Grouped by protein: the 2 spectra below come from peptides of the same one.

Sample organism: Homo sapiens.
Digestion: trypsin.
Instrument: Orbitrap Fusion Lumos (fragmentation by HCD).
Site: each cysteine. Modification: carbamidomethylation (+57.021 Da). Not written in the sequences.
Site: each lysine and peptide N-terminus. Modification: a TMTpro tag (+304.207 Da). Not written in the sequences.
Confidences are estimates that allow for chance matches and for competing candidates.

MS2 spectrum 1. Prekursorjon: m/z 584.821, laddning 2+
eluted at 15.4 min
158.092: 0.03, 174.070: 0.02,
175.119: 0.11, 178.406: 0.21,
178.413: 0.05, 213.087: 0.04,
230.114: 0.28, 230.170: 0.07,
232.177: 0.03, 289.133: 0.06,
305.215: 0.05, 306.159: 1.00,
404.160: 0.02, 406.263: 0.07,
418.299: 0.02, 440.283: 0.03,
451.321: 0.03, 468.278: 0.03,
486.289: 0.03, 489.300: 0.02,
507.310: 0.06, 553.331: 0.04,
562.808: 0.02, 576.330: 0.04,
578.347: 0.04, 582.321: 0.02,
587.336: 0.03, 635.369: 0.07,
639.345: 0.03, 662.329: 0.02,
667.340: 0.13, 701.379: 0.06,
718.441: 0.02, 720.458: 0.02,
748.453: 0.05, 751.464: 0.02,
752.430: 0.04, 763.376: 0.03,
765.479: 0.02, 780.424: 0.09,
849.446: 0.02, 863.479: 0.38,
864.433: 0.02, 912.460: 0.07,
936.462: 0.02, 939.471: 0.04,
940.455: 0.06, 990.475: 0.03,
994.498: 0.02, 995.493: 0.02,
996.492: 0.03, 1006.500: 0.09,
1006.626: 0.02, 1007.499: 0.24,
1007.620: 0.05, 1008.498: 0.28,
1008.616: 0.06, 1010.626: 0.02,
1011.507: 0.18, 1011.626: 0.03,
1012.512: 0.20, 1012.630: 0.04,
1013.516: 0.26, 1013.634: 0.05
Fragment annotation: 306.159 y2, 863.479 b6, 230.114 internal TAG, 175.119 y1, 635.369 b4, 406.263 b1, 289.133 y2-NH3, 507.310 b2, 305.215 cleaved tag, 748.453 b5, 578.347 b3, 763.376 y7, 158.092 y1-NH3, 720.458 a5, 404.160 y3-NH3, 489.300 b2-H2O, 662.329 y6
Peptide candidates:
#1 TTAGLDMR - firm

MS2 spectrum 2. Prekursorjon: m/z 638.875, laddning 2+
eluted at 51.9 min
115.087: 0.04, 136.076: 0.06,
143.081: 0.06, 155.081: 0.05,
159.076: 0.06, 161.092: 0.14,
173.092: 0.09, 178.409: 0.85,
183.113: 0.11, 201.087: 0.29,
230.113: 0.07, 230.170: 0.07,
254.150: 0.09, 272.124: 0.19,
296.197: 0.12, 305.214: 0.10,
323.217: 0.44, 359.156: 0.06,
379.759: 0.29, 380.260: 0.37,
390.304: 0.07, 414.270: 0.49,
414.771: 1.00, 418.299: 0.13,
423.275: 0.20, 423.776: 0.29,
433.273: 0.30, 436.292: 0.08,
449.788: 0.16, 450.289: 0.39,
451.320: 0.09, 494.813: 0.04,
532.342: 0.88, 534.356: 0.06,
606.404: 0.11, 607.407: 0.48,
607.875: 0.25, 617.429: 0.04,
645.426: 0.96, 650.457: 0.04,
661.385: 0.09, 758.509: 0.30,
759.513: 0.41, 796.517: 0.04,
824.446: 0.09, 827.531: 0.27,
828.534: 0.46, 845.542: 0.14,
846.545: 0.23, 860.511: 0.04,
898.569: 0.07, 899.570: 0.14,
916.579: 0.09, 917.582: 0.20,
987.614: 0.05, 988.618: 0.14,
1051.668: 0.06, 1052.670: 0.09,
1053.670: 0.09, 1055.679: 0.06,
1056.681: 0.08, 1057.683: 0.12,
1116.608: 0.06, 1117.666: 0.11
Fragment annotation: 645.426 b3, 532.342 b2, 758.509 b4, 433.273 b1, 827.531 b5-H2O, 272.124 y3-H2O, 161.092 y2, 845.542 b5, 305.214 cleaved tag, 916.579 b6, 230.113 internal SAA, 898.569 b6-H2O, 359.156 internal SAAE, 143.081 y2-H2O, 987.614 b7, 617.429 a3
Peptide candidates:
#1 QVLLSAAEAA - firm

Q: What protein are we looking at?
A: T-complex protein 1 subunit beta (CCT2, P78371).

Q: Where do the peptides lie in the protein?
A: TTAGLDMR (474-481), QVLLSAAEAA (502-511).

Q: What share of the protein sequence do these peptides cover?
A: 18 of its 535 residues (3%).